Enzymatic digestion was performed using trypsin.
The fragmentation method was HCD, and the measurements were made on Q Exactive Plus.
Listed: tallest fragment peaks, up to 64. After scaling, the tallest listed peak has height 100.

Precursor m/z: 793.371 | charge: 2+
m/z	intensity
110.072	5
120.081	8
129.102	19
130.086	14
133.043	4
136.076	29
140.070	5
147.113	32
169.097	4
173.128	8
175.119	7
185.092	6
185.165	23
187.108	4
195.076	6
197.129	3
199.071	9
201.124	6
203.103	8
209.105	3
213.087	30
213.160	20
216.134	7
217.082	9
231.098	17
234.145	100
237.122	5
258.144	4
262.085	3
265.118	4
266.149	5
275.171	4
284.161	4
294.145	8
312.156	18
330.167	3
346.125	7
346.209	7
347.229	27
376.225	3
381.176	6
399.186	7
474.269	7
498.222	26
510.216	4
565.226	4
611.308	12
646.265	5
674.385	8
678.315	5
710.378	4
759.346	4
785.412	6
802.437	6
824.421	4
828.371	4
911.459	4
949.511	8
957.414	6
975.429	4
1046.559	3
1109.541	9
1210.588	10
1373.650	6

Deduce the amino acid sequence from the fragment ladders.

Precursor m/z 793.371 at 2+ works out to 1584.727 Da neutral mass.

y series, read from the C-terminus, starting from water plus a proton (19.018):
y1 147.113: +128.095 = K
y2 234.145: +87.032 = S
y3 347.229: +113.084 = L/I
y4 498.222: +150.993 = C(+47.98)
y5 611.308: +113.086 = L/I
y6 710.378: +99.070 = V
y7 824.421: +114.043 = N
y8 911.459: +87.038 = S
Mass difference, last y ion to MH+: 674.28 = an open gap

b series | from N-terminus | start H+ (1.007):
b2 231.098: +230.091 = a gap consistent with E + T, or M + V
b3 330.167: +99.069 = V
b 975.429: +645.262 = an open gap

Between the cleavages of b 330.167 and y 911.459, by the precursor mass: 345.12 = an open gap

Result: [gap 230.091]V[gap 345.12]SNVLC(triox)LSK, incomplete where a mass is shown. Each L may be isoleucine.

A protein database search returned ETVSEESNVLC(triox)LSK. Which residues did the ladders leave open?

- ET: calculated 230.090, observed 230.091
- SEE: calculated 345.117, observed 345.12
The whole peptide comes to 1584.719 Da, against 1584.727 measured.

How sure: 90%
Matched peaks: {"y1 +K": 147.113, "y2 +S": 234.145, "y3 +L": 347.229, "y4 +C(triox)": 498.222, "y5 +L": 611.308, "y6 +V": 710.378, "y7 +N": 824.421, "y8 +S": 911.459, "y12(2+)": 678.315, "b2 +ET": 231.098, "b3 +V": 330.167, "b9": 975.429, "y1-H2O": 129.102, "y1-NH3": 130.086, "y2-H2O": 216.134, "b2-H2O": 213.087, "b3-H2O": 312.156, "b4-H2O": 399.186, "b9-H2O": 957.414, "a2": 203.103, "VS-H2O internal": 169.097, "TV-CO internal": 173.128, "VL-CO internal": 185.165, "VS internal": 187.108, "SE-H2O internal": 199.071, "TV internal": 201.124, "VL internal": 213.160, "SE internal": 217.082, "SEE internal": 346.125}